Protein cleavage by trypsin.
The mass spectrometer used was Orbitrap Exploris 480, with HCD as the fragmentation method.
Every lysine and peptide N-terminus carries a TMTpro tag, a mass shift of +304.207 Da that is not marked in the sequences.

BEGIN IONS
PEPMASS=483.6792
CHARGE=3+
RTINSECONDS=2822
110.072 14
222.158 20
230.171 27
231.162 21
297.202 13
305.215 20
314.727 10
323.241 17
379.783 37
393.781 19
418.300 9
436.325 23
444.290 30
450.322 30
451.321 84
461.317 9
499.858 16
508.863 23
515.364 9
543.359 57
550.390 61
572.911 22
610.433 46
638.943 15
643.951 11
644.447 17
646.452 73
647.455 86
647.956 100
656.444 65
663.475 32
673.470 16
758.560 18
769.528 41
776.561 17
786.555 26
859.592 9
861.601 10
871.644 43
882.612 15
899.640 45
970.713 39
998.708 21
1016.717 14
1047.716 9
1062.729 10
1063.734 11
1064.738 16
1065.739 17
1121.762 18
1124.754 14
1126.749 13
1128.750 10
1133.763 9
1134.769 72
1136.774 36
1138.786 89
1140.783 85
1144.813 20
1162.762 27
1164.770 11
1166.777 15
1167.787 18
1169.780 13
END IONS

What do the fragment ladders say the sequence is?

The precursor has m/z 483.6792 and charge 3+, which gives a neutral mass of 1448.016 Da.

For the y series, read from the C-terminus and start from water plus a proton (19.018):
y1 451.321: +432.303 = K(+304.21)
y2 550.390: +99.069 = V
y3 663.475: +113.085 = L/I
y4 776.561: +113.086 = L/I
Last y ion to MH+: 672.46 = a gap (residues unknown)

From a start of one proton (1.007), the b ions read from the N-terminal end:
b1 461.317: +460.310 = R with the terminal +304.21
b3 673.470: +212.153 = a gap, perhaps L/I + V
b4 786.555: +113.085 = L/I
b5 899.640: +113.085 = L/I
b6 998.708: +99.068 = V
How far from the last b ion to MH+ minus water? 432.30 = K(+304.21)

These steps get as far as R(212.153 Da)LLVK, leaving the gaps open. Read L as L or I.

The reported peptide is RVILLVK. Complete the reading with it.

212.153 = VI (calculated 212.152)
The peptide's calculated mass is 1448.010 Da.

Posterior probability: 0.99
Assignments:
b1^2+: 231.16
cleaved tag: 305.22
b4^2+: 393.78
b5^2+: 450.32
y1: 451.32
b1: 461.32
b6^2+: 499.86
b2-17: 543.36
y2: 550.39
y3-17: 646.45
b3-17: 656.44
y3: 663.48
b3: 673.47
a4: 758.56
b4-17: 769.53
y4: 776.56
b4: 786.56
a5: 871.64
b5-17: 882.61
b5: 899.64
a6: 970.71
b6: 998.71